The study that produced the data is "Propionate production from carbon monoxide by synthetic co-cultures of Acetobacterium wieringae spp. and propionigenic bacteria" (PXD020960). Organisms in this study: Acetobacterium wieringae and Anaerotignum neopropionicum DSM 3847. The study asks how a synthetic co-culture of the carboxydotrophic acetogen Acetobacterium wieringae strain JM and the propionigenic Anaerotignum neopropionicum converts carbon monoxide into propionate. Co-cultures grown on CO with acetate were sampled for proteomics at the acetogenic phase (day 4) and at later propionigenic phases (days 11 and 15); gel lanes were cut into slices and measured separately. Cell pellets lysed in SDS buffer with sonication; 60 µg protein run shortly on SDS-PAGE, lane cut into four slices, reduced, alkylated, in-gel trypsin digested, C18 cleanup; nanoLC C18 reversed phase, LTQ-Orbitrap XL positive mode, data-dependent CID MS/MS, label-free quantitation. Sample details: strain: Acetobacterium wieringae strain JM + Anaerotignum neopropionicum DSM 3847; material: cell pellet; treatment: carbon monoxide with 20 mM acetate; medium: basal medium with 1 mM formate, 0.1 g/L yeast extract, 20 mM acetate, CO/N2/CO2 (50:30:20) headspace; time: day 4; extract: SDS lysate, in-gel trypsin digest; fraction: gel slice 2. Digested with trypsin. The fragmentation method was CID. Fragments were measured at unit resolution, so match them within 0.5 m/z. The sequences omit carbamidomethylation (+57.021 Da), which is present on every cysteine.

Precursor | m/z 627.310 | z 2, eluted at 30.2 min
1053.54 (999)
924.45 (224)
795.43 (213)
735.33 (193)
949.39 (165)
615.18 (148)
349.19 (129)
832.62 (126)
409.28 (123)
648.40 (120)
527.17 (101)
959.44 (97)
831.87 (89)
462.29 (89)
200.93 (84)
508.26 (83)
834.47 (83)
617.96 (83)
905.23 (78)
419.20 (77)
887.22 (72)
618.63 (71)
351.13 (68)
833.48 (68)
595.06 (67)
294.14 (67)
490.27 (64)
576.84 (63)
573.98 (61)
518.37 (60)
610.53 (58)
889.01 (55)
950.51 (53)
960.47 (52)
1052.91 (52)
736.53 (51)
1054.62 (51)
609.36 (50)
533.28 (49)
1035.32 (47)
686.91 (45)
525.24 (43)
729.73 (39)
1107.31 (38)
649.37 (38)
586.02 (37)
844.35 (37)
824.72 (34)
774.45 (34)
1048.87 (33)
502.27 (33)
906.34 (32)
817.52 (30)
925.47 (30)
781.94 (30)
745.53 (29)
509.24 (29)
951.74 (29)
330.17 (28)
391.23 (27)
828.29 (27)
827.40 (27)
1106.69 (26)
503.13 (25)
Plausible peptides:
#1 TVEEFDAIMAK | almost certain
Modified residues: none | Formula: C55H88N12O19S | Calculated mass: 1252.6009 Da | Intensity explained: 41% | Backbone bonds with an ion: 8 of 10 | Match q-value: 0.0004
Interpreted peaks: 1053.54 y9; 924.45 y8; 795.43 y7; 349.19 y3; 648.40 y6; 527.17 y9^2; 462.29 y4; 576.84 y10^2; 1054.62 y9 isotope; 533.28 y5; 649.37 y6 isotope; 925.47 y8 isotope; 330.17 b3